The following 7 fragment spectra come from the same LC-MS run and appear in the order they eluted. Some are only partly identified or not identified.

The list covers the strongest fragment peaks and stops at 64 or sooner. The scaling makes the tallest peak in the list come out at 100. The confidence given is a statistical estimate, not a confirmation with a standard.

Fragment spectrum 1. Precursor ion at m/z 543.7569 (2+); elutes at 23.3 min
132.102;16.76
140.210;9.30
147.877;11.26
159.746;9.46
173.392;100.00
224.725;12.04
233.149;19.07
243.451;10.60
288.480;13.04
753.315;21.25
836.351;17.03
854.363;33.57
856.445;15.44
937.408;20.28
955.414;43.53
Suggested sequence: DDGPRPDTTL, 0.85 / something else, 0.15
Annotation:
* 955.414 = b9
* 854.363 = b8
* 753.315 = b7
* 937.408 = b9-H2O
* 233.149 = y2
* 836.351 = b8-H2O
* 132.102 = y1
* 856.445 = y8

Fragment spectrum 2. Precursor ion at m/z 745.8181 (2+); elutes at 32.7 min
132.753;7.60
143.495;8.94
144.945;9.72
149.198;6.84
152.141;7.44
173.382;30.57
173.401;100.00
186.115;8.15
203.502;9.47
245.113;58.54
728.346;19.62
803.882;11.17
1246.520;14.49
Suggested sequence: YQPDGGVDGIDEPE, 0.60 / something else, 0.40
Annotation:
* 245.113 = y2
* 1246.520 = b12

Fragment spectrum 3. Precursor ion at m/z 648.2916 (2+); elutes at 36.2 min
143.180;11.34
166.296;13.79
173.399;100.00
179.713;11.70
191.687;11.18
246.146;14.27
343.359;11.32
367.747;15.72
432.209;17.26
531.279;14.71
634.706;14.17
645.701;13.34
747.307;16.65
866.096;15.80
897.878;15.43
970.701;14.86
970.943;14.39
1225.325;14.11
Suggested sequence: ENTEGAYVGEGGL, 0.90
Annotation:
* 432.209 = y5
* 747.307 = b7-H2O
* 531.279 = y6
* 246.146 = y3

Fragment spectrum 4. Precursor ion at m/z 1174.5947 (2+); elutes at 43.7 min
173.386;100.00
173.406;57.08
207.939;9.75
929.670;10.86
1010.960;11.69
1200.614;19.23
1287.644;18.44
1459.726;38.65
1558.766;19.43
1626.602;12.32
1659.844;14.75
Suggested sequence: ASTISTGATVATSSSSGYGTILTSK, 0.60 / something else, 0.40
Annotation:
* 1459.726 = y15
* 1200.614 = y12
* 1287.644 = y13
* 1659.844 = y17

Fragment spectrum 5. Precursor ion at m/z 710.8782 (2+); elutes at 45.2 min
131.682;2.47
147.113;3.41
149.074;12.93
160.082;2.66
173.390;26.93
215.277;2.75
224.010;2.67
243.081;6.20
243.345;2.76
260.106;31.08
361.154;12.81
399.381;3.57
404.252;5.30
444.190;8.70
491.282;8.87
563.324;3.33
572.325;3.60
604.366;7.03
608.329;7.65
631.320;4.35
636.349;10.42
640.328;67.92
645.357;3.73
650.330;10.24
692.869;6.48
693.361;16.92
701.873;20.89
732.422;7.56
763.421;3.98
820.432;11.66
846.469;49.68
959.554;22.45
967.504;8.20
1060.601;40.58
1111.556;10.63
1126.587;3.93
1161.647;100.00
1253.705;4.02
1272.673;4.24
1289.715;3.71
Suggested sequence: MQTTINQLSSGLK, 0.99
Annotation:
* 1161.647 = y11
* 846.469 = y8
* 1060.601 = y10
* 260.106 = b2
* 959.554 = y9
* 701.873 = prec-H2O++
* 361.154 = b3
* 636.349 = y12-H2O++
* 491.282 = y5
* 444.190 = b4-H2O
* 732.422 = y7
* 604.366 = y6
* 243.081 = b2-NH3
* 404.252 = y4
* 1272.673 = y12-NH3
* 645.357 = y12++
* 1289.715 = y12
* 572.325 = y11-H2O++
* 147.113 = y1

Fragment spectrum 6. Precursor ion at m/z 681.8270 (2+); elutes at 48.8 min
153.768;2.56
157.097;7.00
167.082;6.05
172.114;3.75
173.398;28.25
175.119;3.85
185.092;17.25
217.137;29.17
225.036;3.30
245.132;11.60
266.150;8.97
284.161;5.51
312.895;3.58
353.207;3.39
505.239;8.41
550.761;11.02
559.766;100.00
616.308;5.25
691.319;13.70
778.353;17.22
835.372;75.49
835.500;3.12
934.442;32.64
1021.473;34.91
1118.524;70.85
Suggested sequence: MLPSVGSWSAGDR, 0.99
Annotation:
* 559.766 = y11++
* 835.372 = y8
* 1118.524 = y11
* 1021.473 = y10
* 934.442 = y9
* 217.137 = a2
* 185.092 = internal PS
* 778.353 = y7
* 691.319 = y6
* 245.132 = b2
* 550.761 = y11-H2O++
* 266.150 = internal PSV-H2O
* 505.239 = y5
* 157.097 = internal VG
* 167.082 = internal PS-H2O
* 284.161 = internal PSV
* 616.308 = y12++
* 175.119 = y1

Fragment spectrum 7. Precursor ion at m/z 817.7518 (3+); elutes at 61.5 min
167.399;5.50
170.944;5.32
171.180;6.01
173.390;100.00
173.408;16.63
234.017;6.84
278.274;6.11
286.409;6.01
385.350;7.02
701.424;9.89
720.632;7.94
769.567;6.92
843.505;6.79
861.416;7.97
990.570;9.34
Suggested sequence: GADGLNAATGIYEDLFAAGVIDAVK, 0.60 / something else, 0.40
Annotation:
* 701.424 = y7
* 990.570 = y10
* 843.505 = y9

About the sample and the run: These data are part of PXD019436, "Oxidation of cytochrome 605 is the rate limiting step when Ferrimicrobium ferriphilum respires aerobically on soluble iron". Taxon: Ferrimicrobium acidiphilum DSM 19497. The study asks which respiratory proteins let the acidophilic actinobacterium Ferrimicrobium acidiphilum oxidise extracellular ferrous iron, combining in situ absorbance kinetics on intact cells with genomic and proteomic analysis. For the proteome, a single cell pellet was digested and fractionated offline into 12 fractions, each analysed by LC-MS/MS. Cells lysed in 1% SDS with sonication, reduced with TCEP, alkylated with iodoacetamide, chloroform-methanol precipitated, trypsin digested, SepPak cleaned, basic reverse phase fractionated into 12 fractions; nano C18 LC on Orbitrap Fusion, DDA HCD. The sample: run type: fraction series; strain: DSM 19497; material: cells; fraction: basic reverse phase fraction 12. Protease used: trypsin. The instrument in this experiment was Orbitrap Fusion; ions were fragmented by HCD.